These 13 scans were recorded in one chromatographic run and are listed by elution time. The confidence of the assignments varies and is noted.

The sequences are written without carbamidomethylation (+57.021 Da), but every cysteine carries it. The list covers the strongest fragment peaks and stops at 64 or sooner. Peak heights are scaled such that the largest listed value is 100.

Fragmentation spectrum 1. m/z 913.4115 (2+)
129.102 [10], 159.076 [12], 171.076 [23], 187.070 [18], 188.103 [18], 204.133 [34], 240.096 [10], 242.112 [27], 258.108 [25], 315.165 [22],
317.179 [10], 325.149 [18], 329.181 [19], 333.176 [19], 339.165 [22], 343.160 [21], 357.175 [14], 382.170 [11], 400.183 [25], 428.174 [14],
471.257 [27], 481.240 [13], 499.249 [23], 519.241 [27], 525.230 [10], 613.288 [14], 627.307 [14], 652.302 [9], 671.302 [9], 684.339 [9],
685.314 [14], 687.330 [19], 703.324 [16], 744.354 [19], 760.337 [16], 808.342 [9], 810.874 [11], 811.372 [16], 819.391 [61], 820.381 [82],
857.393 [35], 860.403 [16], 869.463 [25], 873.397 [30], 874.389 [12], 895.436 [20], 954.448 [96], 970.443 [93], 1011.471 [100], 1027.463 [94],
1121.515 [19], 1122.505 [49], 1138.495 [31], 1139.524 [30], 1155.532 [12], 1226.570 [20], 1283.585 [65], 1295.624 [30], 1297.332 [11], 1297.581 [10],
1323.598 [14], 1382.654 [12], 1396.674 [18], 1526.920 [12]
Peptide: GEP[Oxidation]GSVGAQGPP[Oxidation]GPSGEEGK (likely); else GEP[Oxidation]GSVGAQGP[Oxidation]PGPSGEEGK (unlikely)
Fragment annotation (top candidate):
129.102 → y1-H2O
159.076 → a2
187.070 → b2
204.133 → y2
240.096 → int(P[Oxidation]GS-H2O)
242.112 → int(GPS)
258.108 → int(P[Oxidation]GS)
315.165 → y3-H2O
325.149 → int(GPP[Oxidation]G)
333.176 → y3
357.175 → int(P[Oxidation]GSV)
519.241 → y5
525.230 → b6-H2O
671.302 → b8
685.314 → y7-H2O
703.324 → y7
760.337 → y8
811.372 → y18-H2O(2+)
820.381 → y18(2+)
873.397 → y9
970.443 → y10
1027.463 → y11
1138.495 → y12-NH3
1155.532 → y12
1226.570 → y13
1283.585 → y14
1382.654 → y15

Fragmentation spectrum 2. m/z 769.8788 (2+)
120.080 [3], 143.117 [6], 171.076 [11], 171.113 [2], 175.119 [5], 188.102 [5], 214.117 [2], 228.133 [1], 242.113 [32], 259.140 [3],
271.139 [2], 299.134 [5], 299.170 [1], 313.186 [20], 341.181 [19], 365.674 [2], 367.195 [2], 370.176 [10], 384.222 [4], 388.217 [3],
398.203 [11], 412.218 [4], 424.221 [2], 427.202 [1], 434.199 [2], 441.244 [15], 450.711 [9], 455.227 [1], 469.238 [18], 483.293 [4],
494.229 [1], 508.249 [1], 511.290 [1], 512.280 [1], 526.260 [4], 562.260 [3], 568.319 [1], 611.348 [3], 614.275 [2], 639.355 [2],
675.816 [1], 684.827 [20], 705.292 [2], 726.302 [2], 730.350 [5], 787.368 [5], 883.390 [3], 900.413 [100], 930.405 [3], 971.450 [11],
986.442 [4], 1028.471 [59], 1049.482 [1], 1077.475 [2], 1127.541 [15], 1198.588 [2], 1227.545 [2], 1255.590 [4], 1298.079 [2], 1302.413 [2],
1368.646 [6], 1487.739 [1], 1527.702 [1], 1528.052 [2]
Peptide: GIP[Oxidation]GAVGAP[Oxidation]GPAGASGDR (probable)
Fragment annotation:
143.117 → a2
171.076 → int(P[Oxidation]G)
171.113 → b2
175.119 → y1
228.133 → int(GAV)
242.113 → int(P[Oxidation]GA)
299.134 → int(GAP[Oxidation]G)
299.170 → int(AVGA)
313.186 → a4
341.181 → b4
384.222 → a5
398.203 → int(P[Oxidation]GAVG)
412.218 → b5
434.199 → y4
450.711 → y10(2+)
469.238 → int(P[Oxidation]GAVGA)
483.293 → a6
511.290 → b6
562.260 → y6
675.816 → y16-H2O(2+)
684.827 → y16(2+)
730.350 → y8
787.368 → y9
883.390 → y10-NH3
900.413 → y10
971.450 → y11
1028.471 → y12
1127.541 → y13
1198.588 → y14
1255.590 → y15
1368.646 → y16

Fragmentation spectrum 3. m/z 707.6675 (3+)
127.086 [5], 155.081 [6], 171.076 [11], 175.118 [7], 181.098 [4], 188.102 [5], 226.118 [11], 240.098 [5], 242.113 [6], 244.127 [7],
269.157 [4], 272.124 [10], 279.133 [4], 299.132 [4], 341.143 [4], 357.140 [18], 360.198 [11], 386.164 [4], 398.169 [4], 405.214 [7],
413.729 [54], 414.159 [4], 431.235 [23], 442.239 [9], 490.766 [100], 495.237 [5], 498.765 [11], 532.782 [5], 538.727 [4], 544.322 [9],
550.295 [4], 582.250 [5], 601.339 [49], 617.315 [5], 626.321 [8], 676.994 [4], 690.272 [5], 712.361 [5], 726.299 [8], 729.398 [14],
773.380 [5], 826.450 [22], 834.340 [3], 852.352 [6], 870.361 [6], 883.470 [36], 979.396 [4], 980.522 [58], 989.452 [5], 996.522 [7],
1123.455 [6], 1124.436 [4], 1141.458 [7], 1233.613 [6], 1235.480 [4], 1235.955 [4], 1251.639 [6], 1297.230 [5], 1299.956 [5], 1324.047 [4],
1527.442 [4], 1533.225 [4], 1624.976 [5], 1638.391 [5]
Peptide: GSP[Oxidation]GADGPAGSP[Oxidation]GTPGPQGIAGQR (likely)
Fragment annotation:
127.086 → int(GP-CO)
155.081 → int(GP)
171.076 → int(P[Oxidation]G)
175.118 → y1
226.118 → int(PQ)
240.098 → b3-H2O
242.113 → int(P[Oxidation]GA)
272.124 → int(P[Oxidation]GT)
341.143 → int(ADGP)
357.140 → int(P[Oxidation]GAD)
360.198 → y3
386.164 → b5
405.214 → y8-NH3(2+)
413.729 → y8(2+)
414.159 → int(P[Oxidation]GADG)
431.235 → y4
442.239 → y9(2+)
490.766 → y10(2+)
544.322 → y5
550.295 → int(PGPQGI)
601.339 → y6
617.315 → y13-H2O(2+)
626.321 → y13(2+)
726.299 → b9
729.398 → y7
826.450 → y8
852.352 → b11-H2O
870.361 → b11
883.470 → y9
980.522 → y10
1123.455 → b14-H2O
1251.639 → y13

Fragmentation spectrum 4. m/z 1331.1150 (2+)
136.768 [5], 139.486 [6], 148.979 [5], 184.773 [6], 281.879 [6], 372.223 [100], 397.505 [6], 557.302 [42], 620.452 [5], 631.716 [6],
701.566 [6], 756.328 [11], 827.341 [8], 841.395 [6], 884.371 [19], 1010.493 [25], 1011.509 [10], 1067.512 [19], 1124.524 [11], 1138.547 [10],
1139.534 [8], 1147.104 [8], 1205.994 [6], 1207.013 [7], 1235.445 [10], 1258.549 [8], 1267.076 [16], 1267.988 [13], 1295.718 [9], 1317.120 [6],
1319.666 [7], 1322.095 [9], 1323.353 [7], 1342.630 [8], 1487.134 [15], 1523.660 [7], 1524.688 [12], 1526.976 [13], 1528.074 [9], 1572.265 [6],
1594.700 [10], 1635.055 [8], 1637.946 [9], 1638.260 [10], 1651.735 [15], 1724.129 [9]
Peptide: GAP[Oxidation]GDRGEAGPP[Oxidation]GPAGFAGPP[Oxidation]GADGQPGAK (unlikely)
Fragment annotation:
372.223 → y4
557.302 → y6
756.328 → b8
884.371 → b10
1010.493 → y11
1067.512 → y12
1124.524 → y25(2+)
1138.547 → y13
1258.549 → y28-NH3(2+)
1267.076 → y28(2+)
1322.095 → prec-H2O(2+)
1342.630 → y15
1523.660 → b17
1594.700 → b18
1651.735 → b19

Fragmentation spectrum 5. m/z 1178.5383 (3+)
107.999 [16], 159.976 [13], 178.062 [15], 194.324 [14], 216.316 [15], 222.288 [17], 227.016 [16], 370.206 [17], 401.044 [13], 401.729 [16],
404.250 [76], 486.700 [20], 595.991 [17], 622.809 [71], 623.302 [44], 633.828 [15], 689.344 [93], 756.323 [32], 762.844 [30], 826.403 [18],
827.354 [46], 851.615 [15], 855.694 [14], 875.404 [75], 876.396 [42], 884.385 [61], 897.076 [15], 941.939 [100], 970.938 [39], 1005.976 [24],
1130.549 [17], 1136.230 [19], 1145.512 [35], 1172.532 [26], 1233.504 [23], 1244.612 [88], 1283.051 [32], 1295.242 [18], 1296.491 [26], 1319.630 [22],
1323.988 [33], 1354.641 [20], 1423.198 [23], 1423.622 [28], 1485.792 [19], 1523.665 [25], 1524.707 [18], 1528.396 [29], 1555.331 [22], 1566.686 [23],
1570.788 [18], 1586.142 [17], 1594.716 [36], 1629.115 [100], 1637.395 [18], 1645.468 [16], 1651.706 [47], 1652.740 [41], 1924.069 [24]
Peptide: GAP[Oxidation]GDRGEAGPP[Oxidation]GPAGFAGPP[Oxidation]GADGQP[Oxidation]GAKGEP[Oxidation]GDTGVK (unlikely)
Fragment annotation:
370.206 → int(P[Oxidation]GAK)
404.250 → y4
622.809 → y13(2+)
689.344 → y7
756.323 → b8
827.354 → b9
875.404 → y9
884.385 → b10
941.939 → y20(2+)
1005.976 → y22(2+)
1145.512 → b26(2+)
1172.532 → prec-H2O(3+)
1244.612 → y13
1354.641 → y14-H2O
1523.665 → b17
1594.716 → b18

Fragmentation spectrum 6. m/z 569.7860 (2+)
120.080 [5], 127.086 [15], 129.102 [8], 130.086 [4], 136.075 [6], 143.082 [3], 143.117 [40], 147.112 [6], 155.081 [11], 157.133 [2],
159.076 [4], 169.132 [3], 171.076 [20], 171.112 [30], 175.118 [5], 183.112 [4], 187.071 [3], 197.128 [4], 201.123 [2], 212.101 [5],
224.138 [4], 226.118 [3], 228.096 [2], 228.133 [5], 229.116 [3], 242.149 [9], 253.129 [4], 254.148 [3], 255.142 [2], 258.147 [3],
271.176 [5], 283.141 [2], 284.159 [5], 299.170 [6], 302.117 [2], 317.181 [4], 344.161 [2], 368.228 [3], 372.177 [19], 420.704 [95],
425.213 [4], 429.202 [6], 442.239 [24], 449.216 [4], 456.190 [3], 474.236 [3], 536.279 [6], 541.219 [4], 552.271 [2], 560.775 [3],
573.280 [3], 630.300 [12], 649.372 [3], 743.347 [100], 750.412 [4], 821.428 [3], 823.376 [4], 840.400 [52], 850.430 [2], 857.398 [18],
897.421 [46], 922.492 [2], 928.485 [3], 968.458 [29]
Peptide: GLAGPP[Oxidation]GMP[Oxidation]GPR (likely)
Fragment annotation:
127.086 → int(GP-CO)
143.082 → int(P[Oxidation]G-CO)
143.117 → a2
155.081 → int(GP)
171.076 → int(P[Oxidation]G)
171.112 → b2
175.118 → y1
224.138 → b3-H2O
226.118 → int(AGP)
242.149 → b3
255.142 → y2-NH3
271.176 → a4
299.170 → b4
302.117 → int(P[Oxidation]GM)
372.177 → y7(2+)
420.704 → y8(2+)
425.213 → y4-NH3
442.239 → y4
449.216 → y9(2+)
560.775 → prec-H2O(2+)
573.280 → y5
630.300 → y6
743.347 → y7
823.376 → y8-NH3
840.400 → y8
897.421 → y9
968.458 → y10

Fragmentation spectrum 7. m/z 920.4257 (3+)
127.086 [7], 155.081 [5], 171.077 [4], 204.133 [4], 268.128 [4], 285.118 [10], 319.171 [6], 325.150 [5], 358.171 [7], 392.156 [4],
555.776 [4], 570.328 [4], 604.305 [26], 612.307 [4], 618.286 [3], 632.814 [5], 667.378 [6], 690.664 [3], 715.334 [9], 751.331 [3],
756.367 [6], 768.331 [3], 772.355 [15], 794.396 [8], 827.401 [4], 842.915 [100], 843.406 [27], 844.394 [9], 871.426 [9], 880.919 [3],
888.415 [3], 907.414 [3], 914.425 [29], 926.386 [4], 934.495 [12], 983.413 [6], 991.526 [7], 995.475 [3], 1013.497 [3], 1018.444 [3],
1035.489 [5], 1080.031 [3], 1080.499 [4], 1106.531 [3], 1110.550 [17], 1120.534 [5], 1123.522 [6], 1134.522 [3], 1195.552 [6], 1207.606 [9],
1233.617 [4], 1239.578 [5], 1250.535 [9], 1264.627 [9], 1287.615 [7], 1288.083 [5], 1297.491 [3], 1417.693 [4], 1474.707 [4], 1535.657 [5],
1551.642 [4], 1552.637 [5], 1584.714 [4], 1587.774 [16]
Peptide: QGP[Oxidation]SGASGERGPP[Oxidation]GPMGPPGLAGPP[Oxidation]GESGR (unlikely)
Fragment annotation:
127.086 → int(GP-CO)
155.081 → int(GP)
171.077 → int(GP[Oxidation])
268.128 → int(GPP[Oxidation])
319.171 → y3
325.150 → int(GPP[Oxidation]G)
358.171 → y7(2+)
555.776 → y12(2+)
604.305 → y13(2+)
618.286 → y6
632.814 → y14(2+)
715.334 → y7
768.331 → b17-NH3(2+)
772.355 → y8
843.406 → y9
871.426 → y19-H2O(2+)
914.425 → prec-H2O(3+)
926.386 → b10-NH3
983.413 → b11-NH3
995.475 → y11-H2O
1013.497 → y11
1080.031 → y23(2+)
1110.550 → y12
1123.522 → y24(2+)
1207.606 → y13
1250.535 → b14-NH3
1264.627 → y14
1287.615 → y28(2+)
1474.707 → y16-H2O
1535.657 → b17-NH3

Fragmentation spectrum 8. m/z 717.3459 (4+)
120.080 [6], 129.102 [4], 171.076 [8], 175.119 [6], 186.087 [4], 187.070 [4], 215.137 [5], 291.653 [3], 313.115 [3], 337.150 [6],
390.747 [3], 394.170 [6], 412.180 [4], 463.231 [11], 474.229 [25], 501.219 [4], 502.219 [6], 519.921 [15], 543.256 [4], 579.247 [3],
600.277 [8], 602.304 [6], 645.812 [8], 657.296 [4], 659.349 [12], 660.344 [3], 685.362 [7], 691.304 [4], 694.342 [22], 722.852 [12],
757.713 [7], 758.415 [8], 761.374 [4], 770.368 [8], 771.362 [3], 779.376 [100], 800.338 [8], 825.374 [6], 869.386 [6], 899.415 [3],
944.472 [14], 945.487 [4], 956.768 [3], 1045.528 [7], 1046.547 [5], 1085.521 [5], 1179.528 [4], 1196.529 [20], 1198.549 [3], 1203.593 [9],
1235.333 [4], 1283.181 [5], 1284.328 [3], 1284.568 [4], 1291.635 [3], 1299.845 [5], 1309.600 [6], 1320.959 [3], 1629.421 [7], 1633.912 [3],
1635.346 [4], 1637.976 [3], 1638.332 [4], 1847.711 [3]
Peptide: GEQGPAGPP[Oxidation]GFQGLP[Oxidation]GPSGTTGEVGKP[Oxidation]GER (unlikely)
Fragment annotation:
120.080 → imm(F)
171.076 → int(P[Oxidation]G)
175.119 → y1
186.087 → int(QG)
187.070 → b2
412.180 → int(EQGP)
463.231 → y14(3+)
474.229 → y4
519.921 → y16(3+)
543.256 → int(PP[Oxidation]GFQ)
579.247 → b7-H2O
600.277 → int(PP[Oxidation]GFQG)
602.304 → y12(2+)
645.812 → y13(2+)
659.349 → y6
694.342 → y14(2+)
722.852 → y15(2+)
758.415 → y7
770.368 → y16-H2O(2+)
779.376 → y16(2+)
944.472 → y9
1045.528 → y10
1196.529 → b13
1203.593 → y12

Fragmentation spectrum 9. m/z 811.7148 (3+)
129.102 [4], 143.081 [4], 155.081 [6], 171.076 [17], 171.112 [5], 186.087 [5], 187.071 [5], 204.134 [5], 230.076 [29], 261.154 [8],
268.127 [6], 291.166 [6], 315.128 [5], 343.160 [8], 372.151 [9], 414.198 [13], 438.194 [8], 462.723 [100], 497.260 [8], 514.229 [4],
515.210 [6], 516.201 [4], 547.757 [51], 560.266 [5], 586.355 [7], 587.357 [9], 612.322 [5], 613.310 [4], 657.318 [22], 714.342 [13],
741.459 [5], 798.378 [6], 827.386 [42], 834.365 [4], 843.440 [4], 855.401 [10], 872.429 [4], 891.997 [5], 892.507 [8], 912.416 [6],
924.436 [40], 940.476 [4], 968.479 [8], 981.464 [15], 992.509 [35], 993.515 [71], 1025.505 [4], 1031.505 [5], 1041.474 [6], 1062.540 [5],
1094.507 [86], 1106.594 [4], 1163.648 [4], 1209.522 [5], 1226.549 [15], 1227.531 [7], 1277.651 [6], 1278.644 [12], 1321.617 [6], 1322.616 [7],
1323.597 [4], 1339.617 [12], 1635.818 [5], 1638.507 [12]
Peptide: GEQGPP[Oxidation]GPTGFQGLP[Oxidation]GPP[Oxidation]GPP[Oxidation]GEGGK (likely)
Fragment annotation:
129.102 → y1-H2O
143.081 → int(P[Oxidation]G-CO)
155.081 → int(GP)
171.076 → int(P[Oxidation]G)
171.112 → int(GL)
186.087 → int(QG)
187.071 → b2
204.134 → y2
261.154 → y3
268.127 → int(GPP[Oxidation])
315.128 → b3
372.151 → b4
414.198 → y9(2+)
438.194 → int(P[Oxidation]GPP[Oxidation]G)
462.723 → y10(2+)
547.757 → y12(2+)
560.266 → y6
657.318 → y7
714.342 → y8
827.386 → y9
924.436 → y10
981.464 → y11
1031.505 → y22(2+)
1041.474 → b11
1094.507 → y12
1209.522 → b13-NH3
1226.549 → b13
1321.617 → b14-H2O
1322.616 → b14-H2O+i
1339.617 → b14

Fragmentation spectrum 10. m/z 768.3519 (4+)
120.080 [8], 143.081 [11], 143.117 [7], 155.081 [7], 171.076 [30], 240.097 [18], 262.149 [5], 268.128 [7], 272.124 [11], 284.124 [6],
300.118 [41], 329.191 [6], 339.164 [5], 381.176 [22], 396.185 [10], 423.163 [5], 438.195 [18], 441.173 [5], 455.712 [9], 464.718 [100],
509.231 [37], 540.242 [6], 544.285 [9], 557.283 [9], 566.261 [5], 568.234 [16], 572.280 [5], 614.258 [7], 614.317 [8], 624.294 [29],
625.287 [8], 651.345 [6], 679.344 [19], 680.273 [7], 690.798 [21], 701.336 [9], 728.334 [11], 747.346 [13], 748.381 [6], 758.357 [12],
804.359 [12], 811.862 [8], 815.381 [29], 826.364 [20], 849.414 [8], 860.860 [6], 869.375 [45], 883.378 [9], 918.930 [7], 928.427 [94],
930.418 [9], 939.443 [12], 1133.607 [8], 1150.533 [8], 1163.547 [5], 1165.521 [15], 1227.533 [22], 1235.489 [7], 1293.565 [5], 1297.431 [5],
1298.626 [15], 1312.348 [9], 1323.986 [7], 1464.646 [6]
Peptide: GLP[Oxidation]GPP[Oxidation]GAP[Oxidation]GPQGFQGPPGEP[Oxidation]GEP[Oxidation]GGSGPMGPR (unlikely)
Fragment annotation:
120.080 → imm(F)
143.117 → a2
268.128 → int(P[Oxidation]GP)
284.124 → int(PGE)
300.118 → int(GEP[Oxidation])
329.191 → y3
339.164 → int(PP[Oxidation]GA)
381.176 → int(P[Oxidation]GPP[Oxidation])
396.185 → int(P[Oxidation]GPQ)
438.195 → int(P[Oxidation]GPP[Oxidation]G)
455.712 → y10-H2O(2+)
464.718 → y10(2+)
509.231 → int(P[Oxidation]GPP[Oxidation]GA)
557.283 → y5
614.317 → y6
651.345 → a8
679.344 → b8
701.336 → y7
758.357 → y8
804.359 → y17(2+)
815.381 → y9
849.414 → b10
928.427 → y10
1227.533 → y13

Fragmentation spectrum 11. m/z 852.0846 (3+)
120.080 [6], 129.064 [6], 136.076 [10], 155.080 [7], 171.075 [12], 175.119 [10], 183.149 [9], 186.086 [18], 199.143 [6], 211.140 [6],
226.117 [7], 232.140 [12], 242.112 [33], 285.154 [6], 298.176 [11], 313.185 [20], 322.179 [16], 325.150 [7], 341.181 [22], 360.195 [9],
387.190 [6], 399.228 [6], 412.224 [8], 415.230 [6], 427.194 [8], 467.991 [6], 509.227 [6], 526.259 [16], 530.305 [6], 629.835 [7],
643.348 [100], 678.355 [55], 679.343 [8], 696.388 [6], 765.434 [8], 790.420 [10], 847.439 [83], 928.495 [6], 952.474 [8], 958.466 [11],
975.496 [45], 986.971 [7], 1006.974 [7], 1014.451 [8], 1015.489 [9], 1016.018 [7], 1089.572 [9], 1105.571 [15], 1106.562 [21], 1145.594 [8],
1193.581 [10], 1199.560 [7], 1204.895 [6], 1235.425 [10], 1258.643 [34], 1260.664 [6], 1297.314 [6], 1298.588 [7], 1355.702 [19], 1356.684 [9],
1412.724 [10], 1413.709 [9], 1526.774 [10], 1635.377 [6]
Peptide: GQP[Oxidation]GAVGPQGYNGPP[Oxidation]GLQGFP[Oxidation]GLQGR (likely)
Fragment annotation:
120.080 → imm(F)
129.064 → int(GA)
136.076 → imm(Y)
155.080 → int(GP)
171.075 → int(P[Oxidation]G)
175.119 → y1
186.086 → b2
226.117 → int(PQ)
232.140 → y2
242.112 → int(QP[Oxidation])
285.154 → int(GAVG)
322.179 → y6(2+)
325.150 → int(GPP[Oxidation]G)
341.181 → int(P[Oxidation]GAV)
360.195 → y3
427.194 → b5
509.227 → b6-NH3
526.259 → b6
530.305 → y5
629.835 → y12(2+)
643.348 → y6
678.355 → y13(2+)
790.420 → y7
847.439 → y8
958.466 → y9-NH3
975.496 → y9
1145.594 → y11
1199.560 → b13
1258.643 → y12
1355.702 → y13
1412.724 → y14
1526.774 → y15

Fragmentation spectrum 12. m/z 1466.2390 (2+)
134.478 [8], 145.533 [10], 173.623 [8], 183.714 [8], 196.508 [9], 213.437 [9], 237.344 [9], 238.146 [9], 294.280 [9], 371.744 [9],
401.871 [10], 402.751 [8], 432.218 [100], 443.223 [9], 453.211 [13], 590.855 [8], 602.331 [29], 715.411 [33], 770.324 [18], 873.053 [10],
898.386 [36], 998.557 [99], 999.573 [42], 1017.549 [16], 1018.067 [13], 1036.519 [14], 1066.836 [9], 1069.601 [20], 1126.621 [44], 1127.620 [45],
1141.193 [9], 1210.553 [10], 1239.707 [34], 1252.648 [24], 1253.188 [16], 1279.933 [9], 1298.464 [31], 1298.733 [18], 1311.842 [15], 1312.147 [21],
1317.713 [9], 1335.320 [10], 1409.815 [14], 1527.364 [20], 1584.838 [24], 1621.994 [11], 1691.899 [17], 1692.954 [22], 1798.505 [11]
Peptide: GPSGEP[Oxidation]GTAGAP[Oxidation]GTAGPQGLLGAP[Oxidation]GILGLP[Oxidation]GSR (unlikely)
Fragment annotation:
432.218 → y4
602.331 → y6
715.411 → y7
770.324 → b9
898.386 → b11
998.557 → y10
1017.549 → y22(2+)
1069.601 → y11
1126.621 → y12
1127.620 → y12+i
1239.707 → y13
1252.648 → y28(2+)
1409.815 → y15

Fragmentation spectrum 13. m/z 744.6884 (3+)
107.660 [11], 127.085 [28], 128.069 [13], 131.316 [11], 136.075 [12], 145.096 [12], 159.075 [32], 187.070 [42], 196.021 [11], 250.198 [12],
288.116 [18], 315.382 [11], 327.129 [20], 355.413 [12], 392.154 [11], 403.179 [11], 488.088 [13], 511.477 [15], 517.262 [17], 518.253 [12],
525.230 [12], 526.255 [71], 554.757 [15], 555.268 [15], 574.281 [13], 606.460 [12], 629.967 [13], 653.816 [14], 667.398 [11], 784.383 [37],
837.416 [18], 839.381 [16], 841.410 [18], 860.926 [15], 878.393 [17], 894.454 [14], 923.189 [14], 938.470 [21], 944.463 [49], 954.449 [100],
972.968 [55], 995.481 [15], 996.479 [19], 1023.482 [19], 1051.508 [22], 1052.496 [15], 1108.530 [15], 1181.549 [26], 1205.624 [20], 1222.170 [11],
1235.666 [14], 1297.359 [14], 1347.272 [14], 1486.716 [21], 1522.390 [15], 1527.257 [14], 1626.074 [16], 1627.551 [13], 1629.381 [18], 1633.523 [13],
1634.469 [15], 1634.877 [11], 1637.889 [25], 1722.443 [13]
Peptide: GETGPAGRP[Oxidation]GEVGPP[Oxidation]GPP[Oxidation]GP[Oxidation]AGEK (unlikely)
Fragment annotation:
159.075 → a2
187.070 → b2
288.116 → b3
327.129 → b4-H2O
517.262 → y5
526.255 → y11(2+)
554.757 → y12(2+)
574.281 → y6
784.383 → y8
841.410 → y9
944.463 → y20(2+)
954.449 → y10
972.968 → y21(2+)
1023.482 → y22(2+)
1051.508 → y11
1108.530 → y12
1181.549 → b13

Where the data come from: Protease used: trypsin. For these measurements the instrument was LTQ Orbitrap Velos.